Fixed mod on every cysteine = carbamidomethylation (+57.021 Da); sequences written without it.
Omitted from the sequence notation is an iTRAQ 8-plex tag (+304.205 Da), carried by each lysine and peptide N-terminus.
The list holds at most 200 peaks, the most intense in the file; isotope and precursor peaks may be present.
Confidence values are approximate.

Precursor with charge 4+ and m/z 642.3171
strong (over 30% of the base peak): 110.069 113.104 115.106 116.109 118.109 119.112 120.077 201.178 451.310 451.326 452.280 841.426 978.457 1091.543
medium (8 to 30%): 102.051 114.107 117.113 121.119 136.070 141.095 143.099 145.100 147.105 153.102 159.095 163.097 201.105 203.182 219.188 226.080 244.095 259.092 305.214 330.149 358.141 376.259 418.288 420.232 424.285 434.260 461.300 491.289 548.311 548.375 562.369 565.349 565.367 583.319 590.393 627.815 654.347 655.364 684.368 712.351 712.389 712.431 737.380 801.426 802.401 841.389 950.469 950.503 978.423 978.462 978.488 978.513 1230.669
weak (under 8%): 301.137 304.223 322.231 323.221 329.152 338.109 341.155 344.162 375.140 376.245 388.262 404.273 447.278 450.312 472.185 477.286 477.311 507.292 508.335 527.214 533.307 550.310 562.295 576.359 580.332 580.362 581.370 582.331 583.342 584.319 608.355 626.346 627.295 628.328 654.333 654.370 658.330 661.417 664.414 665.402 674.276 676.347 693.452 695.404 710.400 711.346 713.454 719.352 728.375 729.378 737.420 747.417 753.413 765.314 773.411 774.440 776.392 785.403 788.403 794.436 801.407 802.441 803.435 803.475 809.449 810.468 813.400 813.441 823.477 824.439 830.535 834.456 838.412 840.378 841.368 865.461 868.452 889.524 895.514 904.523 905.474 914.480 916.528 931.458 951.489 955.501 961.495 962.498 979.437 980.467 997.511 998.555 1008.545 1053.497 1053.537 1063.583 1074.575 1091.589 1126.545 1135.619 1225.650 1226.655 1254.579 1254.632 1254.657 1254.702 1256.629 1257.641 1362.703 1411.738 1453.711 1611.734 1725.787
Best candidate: FMEEHIYPMENEFNK
Match confidence: 0.99
Other candidates: none
Monoisotopic mass: 2565.2493 Da
Explained intensity: 33%
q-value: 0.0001
From protein: Acyl-CoA dehydrogenase IBR3 (Ahy_Scaffold6g108257, A0A444WQ05)
Measured neutral mass: 2565.239 Da
Peak assignments:
m/z 110.069: Imm-H
m/z 118.109: reporter ion
m/z 451.326: y1
m/z 115.106: reporter ion
m/z 1091.543: b6
m/z 113.104: reporter ion
m/z 119.112: reporter ion
m/z 116.109: reporter ion
m/z 452.280: b1
m/z 841.389: b4
m/z 712.351: b3
m/z 117.113: reporter ion
m/z 565.367: y2
m/z 114.107: reporter ion
m/z 950.469: a5
m/z 305.214: whole tag
m/z 121.119: reporter ion
m/z 978.462: b5
m/z 627.815: b7^2+
m/z 712.431: y3
m/z 358.141: int. PME
m/z 424.285: a1
m/z 583.319: b2
m/z 684.368: a3
m/z 1611.734: b10
m/z 472.185: int. PMEN
m/z 1725.787: b11
m/z 695.404: y3-17
m/z 676.347: b8^2+
m/z 1254.632: b7
m/z 824.439: y4-17
m/z 955.501: y5

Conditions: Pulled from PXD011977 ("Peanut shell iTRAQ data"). Derived from Arachis hypogaea. Sample details: run type: fraction series; material: shell; extract: high-pH reversed-phase peptide fraction; itraq channels: mixed treatment conditions. Enzyme used for proteolysis: trypsin. MS/MS acquired on TripleTOF 5600.